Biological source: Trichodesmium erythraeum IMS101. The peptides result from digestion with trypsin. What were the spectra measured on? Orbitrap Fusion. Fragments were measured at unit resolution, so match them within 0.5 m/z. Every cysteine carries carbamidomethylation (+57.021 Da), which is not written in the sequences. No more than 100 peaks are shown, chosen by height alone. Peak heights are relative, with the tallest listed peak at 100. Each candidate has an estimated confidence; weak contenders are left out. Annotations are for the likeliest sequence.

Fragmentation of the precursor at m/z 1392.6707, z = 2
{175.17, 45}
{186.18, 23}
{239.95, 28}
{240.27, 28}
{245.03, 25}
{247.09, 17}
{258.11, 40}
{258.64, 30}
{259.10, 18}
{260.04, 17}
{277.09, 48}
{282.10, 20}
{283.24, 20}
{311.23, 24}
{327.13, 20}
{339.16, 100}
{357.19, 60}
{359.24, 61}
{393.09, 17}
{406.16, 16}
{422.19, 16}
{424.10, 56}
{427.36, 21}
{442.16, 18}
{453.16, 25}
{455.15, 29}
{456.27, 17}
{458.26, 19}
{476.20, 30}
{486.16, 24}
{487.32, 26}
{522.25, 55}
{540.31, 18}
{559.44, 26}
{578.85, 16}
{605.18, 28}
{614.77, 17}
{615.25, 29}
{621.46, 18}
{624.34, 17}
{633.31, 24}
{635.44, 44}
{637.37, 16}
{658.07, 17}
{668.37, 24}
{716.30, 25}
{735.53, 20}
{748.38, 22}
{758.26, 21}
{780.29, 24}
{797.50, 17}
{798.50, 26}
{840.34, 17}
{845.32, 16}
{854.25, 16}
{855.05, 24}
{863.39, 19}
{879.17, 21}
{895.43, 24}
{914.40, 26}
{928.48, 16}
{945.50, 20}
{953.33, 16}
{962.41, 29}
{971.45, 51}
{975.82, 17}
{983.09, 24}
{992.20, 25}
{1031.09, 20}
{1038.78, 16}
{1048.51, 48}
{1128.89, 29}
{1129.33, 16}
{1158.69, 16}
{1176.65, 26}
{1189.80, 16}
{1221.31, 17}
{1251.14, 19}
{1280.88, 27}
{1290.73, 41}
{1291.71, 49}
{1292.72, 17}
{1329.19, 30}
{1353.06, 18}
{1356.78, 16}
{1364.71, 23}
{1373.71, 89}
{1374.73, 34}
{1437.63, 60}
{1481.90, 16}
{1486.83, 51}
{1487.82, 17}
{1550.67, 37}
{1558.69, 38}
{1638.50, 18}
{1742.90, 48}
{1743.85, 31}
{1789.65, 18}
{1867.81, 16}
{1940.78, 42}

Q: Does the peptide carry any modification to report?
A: Yes. To report: oxidation on M6 and oxidation on M14.

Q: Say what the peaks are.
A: 175.17 y1 | 240.27 b2-H2O | 258.11 b2 | 339.16 b3-H2O | 357.19 b3 | 359.24 y3 | 476.20 a4 | 486.16 b4-H2O | 487.32 b4-NH3 | 522.25 y4 | 605.18 a5 | 615.25 b5-H2O | 633.31 b5 | 635.44 y5 | 748.38 y6 | 780.29 b6 | 1048.51 y9 | 1158.69 y10-H2O | 1176.65 y10 | 1290.73 y11 | 1437.63 y12 | 1550.67 y13

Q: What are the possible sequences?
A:
* EQVFEM(ox)PTGGAAIM(ox)NQGENLLYLAR (confident, 99%)

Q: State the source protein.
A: Photosystem I reaction center subunit II (Tery_3791, Q10Y37), residues 38 to 62.